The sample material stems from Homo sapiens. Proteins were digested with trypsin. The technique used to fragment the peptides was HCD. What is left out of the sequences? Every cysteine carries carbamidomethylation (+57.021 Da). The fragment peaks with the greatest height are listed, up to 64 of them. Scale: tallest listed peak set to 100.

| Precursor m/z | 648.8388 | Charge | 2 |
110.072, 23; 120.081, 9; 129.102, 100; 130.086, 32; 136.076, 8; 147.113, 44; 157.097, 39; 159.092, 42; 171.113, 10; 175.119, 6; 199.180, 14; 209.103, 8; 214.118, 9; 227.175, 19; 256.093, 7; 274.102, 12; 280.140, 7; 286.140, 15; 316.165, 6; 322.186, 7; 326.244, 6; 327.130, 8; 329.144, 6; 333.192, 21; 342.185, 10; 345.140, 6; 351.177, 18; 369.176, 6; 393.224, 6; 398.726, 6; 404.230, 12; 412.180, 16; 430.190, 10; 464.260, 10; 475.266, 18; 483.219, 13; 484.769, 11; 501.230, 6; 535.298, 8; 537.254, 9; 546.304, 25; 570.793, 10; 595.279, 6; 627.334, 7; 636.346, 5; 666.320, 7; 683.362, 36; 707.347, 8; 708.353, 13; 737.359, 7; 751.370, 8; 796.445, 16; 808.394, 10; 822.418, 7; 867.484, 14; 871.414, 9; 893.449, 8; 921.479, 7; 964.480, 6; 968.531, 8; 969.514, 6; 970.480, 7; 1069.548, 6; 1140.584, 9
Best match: [+43.0058]-LGDTALHAAAWK (99%)
Modifications: carbamylation on the N-terminus; Calculated monoisotopic mass: 1295.6622 Da; Mass error: +0.6 ppm; Explained intensity: 74%; Cleavages seen: 11 of 11; Neutral mass: 1295.663 Da
Labelled peaks: 110.072 imm(H), 129.102 a(1), 130.086 y(1)-NH3, 147.113 y(1), 157.097 b(1), 159.092 imm(W), 209.103 internal HA, 214.118 b(2), 256.093 internal GDT-H2O, 274.102 internal GDT, 280.140 internal HAA, 316.165 y(2)-NH3, 322.186 internal ALH, 329.144 b(3), 333.192 y(2), 342.185 y(6)^2+, 345.140 internal GDTA, 351.177 internal HAAA, 393.224 internal ALHA, 398.726 y(7)^2+, 404.230 y(3), 412.180 b(4)-H2O, 430.190 b(4), 475.266 y(4), 483.219 b(5)-H2O, 484.769 y(9)^2+, 501.230 b(5), 546.304 y(5), 570.793 y(11)^2+, 683.362 y(6), 751.370 b(7), 796.445 y(7), 822.418 b(8), 867.484 y(8), 893.449 b(9), 964.480 b(10), 968.531 y(9), 1140.584 y(11)